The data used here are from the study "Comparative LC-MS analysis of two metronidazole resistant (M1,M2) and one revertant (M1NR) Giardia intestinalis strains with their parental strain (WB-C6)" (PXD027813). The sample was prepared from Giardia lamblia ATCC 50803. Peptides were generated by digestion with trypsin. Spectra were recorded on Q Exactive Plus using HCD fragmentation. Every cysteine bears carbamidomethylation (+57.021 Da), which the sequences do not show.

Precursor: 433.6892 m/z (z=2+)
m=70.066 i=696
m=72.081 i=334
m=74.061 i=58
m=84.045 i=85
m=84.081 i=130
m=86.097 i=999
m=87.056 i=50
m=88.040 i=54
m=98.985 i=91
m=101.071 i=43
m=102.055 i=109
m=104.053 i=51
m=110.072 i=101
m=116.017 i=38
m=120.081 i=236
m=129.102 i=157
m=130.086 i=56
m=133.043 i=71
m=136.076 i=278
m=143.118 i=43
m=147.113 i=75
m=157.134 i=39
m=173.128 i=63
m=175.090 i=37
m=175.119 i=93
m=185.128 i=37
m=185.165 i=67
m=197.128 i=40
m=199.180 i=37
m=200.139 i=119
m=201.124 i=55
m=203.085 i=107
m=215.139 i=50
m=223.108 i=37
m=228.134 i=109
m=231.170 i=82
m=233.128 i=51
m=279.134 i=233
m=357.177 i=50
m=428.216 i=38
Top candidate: no confident match